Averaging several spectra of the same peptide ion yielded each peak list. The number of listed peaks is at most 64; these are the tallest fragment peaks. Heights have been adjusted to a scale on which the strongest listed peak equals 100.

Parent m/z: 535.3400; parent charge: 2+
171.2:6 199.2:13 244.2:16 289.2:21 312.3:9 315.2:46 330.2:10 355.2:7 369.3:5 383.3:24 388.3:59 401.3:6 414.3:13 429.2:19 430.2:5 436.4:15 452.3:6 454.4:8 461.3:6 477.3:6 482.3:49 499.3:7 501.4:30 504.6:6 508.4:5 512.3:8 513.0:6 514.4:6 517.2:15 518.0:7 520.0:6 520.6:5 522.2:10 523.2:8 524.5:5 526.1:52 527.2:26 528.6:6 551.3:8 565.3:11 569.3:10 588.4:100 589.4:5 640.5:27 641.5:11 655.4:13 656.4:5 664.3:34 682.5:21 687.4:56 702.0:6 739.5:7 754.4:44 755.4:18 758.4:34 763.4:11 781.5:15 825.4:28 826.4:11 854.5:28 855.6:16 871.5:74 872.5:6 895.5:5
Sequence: VVLAVSIVNR
Reliability: confident, 99%
Chemical formula: C48H88N14O13; Monoisotopic mass: 1068.6655 Da; Matched intensity: 57%; Order not fixed by the main ion series: none
Assignments: 171.2 -> a2 | 199.2 -> b2 | 289.2 -> y2 | 312.3 -> b3 | 383.3 -> b4 | 388.3 -> y3 | 436.4 -> y8^2+ | 454.4 -> a5 | 482.3 -> b5 | 501.4 -> y4 | 526.1 -> parent-H2O^2+ | 551.3 -> b6-H2O | 569.3 -> b6 | 588.4 -> y5 | 589.4 -> y5 13C | 682.5 -> b7 | 687.4 -> y6 | 758.4 -> y7 | 781.5 -> b8 | 854.5 -> y8-NH3 | 855.6 -> y8-NH3 13C | 871.5 -> y8 | 872.5 -> y8 13C | 895.5 -> b9

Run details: This sample is of Schizosaccharomyces pombe origin. Fragmented by CID. Fragment m/z values are accurate only to about 0.5.